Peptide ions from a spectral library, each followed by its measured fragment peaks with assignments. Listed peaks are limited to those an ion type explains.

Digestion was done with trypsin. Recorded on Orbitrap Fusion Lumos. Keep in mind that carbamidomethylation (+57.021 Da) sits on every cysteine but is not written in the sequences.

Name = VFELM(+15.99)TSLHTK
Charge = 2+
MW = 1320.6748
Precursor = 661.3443
#MZ,Abundance,annotation
110.071,31.2,Imm-H
120.081,43.3,Imm-F
219.149,100.0,a2
247.144,61.3,b2
376.186,40.2,b3
385.218,31.3,y3
686.384,47.9,y6
769.424,27.6,y7-CH4SO
833.419,49.9,y7
882.506,30.8,y8-CH4SO
946.503,75.6,y8
1011.545,34.6,y9-CH4SO
1057.533,36.7,y9-H2O
1075.541,73.8,y9
1222.612,37.3,y10
How sure: very high, 99%